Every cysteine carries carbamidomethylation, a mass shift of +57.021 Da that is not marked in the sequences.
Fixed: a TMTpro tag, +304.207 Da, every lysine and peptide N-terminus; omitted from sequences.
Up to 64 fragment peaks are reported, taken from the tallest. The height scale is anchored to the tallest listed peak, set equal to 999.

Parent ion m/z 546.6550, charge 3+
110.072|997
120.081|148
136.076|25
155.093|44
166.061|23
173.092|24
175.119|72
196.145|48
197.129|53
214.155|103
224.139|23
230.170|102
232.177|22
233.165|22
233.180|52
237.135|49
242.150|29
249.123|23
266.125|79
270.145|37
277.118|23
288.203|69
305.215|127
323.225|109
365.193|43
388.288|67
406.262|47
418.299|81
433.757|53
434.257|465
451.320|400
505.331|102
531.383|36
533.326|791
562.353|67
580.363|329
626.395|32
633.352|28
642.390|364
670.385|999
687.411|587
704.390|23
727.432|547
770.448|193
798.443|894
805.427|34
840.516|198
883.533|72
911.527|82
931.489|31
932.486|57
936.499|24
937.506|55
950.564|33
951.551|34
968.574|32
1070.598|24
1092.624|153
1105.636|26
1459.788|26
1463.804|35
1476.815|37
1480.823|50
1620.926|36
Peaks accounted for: 451.32 = y1 +K; 580.36 = y2 +E; 727.43 = y3 +F; 840.52 = y4 +I; 968.57 = y5 +Q; 1105.64 = y6 +H; 434.26 = b1 +E; 533.33 = b2 +V; 670.39 = b3 +H; 798.44 = b4 +Q; 911.53 = b5 +I; 562.35 = y2-H2O; 950.56 = y5-H2O; 951.55 = y5-NH3; 406.26 = a1; 505.33 = a2; 642.39 = a3; 770.45 = a4; 883.53 = a5; 214.16 = internal-QI-CO; 237.14 = internal-VH; 242.15 = internal-QI; 249.12 = internal-FE-CO; 266.13 = internal-HQ; 277.12 = internal-FE; 365.19 = internal-VHQ; 110.07 = immonium H; 120.08 = immonium F; 305.22 = intact tag
Candidates:
1. EVHQIFEK	very strong
Molecular formula: C63[13C]14H122N14[15N]4O20
Monoisotopic mass: 1636.9434 Da
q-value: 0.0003
Measured neutral mass: 1636.943 Da

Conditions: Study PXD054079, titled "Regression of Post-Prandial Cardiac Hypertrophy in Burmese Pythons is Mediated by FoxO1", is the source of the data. Derived from Python bivittatus. Recorded for this sample: material: heart ventricle tissue; mixed: pooled feeding timepoints (TMT multiplex). Peptides were produced with trypsin as the protease. Instrument of acquisition: Q Exactive HF-X. The peak lists were processed by MaxQuant, which moves fragments of known charge to their 1+ m/z.